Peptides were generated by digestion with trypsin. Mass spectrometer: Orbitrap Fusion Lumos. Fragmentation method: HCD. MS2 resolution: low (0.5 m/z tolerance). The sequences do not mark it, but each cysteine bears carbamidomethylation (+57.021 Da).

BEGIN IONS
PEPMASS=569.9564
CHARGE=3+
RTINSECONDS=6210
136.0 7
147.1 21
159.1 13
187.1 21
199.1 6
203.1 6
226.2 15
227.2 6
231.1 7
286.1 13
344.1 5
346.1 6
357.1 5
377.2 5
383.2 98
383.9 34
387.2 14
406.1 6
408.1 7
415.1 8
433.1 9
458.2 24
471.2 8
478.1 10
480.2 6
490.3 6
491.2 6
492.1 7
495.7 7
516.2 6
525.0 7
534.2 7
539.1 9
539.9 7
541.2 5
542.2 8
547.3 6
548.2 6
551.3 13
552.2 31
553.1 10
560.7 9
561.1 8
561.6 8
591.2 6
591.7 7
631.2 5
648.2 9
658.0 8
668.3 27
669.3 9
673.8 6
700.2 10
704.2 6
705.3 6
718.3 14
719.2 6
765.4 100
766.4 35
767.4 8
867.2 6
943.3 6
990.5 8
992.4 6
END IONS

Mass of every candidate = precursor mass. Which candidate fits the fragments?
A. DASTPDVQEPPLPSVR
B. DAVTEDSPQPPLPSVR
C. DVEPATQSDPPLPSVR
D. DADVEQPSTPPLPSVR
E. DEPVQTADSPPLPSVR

Candidate B, DAVTEDSPQPPLPSVR. The b and y ions that match come to 9 for A, 14 for B, 8 for C, 9 for D and 6 for E.

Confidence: secure, 99%
Interpreted peaks:
458.2 y(4)
668.3 y(6)
765.4 y(7)
383.2 y(7)^2
990.5 y(9)
495.7 y(9)^2
539.1 y(10)^2
187.1 b(2)
286.1 b(3)
387.2 b(4)
516.2 b(5)
631.2 b(6)
718.3 b(7)
943.3 b(9)
344.1 y(3)-NH3
700.2 b(7)-H2O
159.1 a(2)
560.7 b(11)-H2O^2 or b(11)-NH3^2
669.3 y(6) iso1
719.2 b(7) iso1
766.4 y(7) iso1